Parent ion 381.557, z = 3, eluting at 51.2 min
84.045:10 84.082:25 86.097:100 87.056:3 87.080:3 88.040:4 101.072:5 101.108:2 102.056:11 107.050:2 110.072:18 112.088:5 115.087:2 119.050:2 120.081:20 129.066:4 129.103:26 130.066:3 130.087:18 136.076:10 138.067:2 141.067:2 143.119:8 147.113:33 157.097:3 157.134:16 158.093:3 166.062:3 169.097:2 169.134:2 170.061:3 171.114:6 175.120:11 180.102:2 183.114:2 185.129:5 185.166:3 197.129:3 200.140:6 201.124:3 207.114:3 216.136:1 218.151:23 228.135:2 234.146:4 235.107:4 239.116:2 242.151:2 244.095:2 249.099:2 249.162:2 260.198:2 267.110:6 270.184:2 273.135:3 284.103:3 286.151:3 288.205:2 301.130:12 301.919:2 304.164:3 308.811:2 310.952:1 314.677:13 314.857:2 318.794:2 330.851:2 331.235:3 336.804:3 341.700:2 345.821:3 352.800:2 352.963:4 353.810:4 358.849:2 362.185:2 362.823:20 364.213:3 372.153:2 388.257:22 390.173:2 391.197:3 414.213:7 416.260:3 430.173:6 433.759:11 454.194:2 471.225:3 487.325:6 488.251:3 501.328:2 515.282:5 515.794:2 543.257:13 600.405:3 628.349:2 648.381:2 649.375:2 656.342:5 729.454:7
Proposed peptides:
1. LYHELVGLAK, firm
Modifications: none
Monoisotopic mass: 1141.6495 Da
Intensity explained: 67%
Backbone bonds with an ion: 8 of 9
Matched peaks: 86.097 -> imm. L/I; 147.113 -> y(1); 129.103 -> y(1)-H2O; 84.082 -> imm. K-NH3; 218.151 -> y(2); 388.257 -> y(4); 110.072 -> imm. H; 130.087 -> y(1)-NH3; 157.134 -> internal-LA-CO; 543.257 -> b(4); 301.130 -> internal-YH; 433.759 -> y(8) 2+; 102.056 -> imm. E; 84.045 -> imm. E-H2O; 136.076 -> imm. Y; 143.119 -> internal-GL-CO; 414.213 -> b(3); 729.454 -> y(7); 171.114 -> internal-GL; 430.173 -> internal-YHE; 487.325 -> y(5); 200.140 -> y(2)-H2O; 267.110 -> internal-HE; 656.342 -> b(5); 185.129 -> internal-LA; 273.135 -> internal-YH-CO; 157.097 -> internal-VG; 201.124 -> y(2)-NH3; 331.235 -> y(3); 600.405 -> y(6); 628.349 -> a(5); 249.162 -> a(2); 270.184 -> internal-LVG; 249.099 -> internal-HE-H2O; 101.108 -> imm. K; 239.116 -> internal-HE-CO; 242.151 -> internal-GLA

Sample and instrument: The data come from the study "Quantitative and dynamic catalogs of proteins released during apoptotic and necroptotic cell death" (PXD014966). Derived from Homo sapiens. The sample: time: 7 h; method: label-free. Proteolytic enzyme: trypsin. Note that fragmentation was by HCD.